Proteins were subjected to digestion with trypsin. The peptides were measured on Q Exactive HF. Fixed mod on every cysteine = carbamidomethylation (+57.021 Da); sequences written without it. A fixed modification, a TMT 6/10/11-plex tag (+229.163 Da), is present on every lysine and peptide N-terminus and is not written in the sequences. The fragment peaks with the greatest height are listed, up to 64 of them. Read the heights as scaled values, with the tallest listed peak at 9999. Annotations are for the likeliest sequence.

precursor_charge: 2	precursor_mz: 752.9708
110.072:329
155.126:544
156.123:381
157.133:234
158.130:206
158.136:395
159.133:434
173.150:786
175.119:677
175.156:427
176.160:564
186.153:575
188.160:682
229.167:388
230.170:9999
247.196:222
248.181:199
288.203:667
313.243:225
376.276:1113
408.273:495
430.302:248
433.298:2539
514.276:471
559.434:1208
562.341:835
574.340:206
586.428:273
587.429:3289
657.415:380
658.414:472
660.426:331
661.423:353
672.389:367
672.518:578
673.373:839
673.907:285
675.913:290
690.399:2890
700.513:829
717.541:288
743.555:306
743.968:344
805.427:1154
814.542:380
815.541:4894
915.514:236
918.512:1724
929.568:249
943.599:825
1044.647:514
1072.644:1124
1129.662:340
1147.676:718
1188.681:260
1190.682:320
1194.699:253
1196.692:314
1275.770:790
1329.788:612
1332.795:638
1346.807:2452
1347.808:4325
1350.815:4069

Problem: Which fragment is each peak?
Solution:
y1 +K 376.276
y2 +G 433.298
y3 +E 562.341
y4 +Q 690.399
y5 +D 805.427
y6 +I 918.512
b1 +K 587.429
b2 +I 700.513
b3 +D 815.541
b4 +Q 943.599
b5 +E 1072.644
b6 +G 1129.662
y4-H2O 672.389
y4-NH3 673.373
a1 559.434
a2 672.518
a5 1044.647
p-H2O 2+ 743.968
intact tag 230.170

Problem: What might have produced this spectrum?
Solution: KIDQEGK
ID confidence: firm

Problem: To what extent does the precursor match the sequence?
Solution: The error is +2.7 ppm, given a calculated m/z of 752.9687.

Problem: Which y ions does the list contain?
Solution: y1, y2, y3, y4, y5 and y6.

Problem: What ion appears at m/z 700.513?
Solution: For m/z 700.513, the assignment is b2: the first 2 residues (KI), charge 1+.

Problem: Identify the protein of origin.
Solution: Complex I assembly factor ACAD9, mitochondrial (Acad9, Q8JZN5), residues 90 to 96.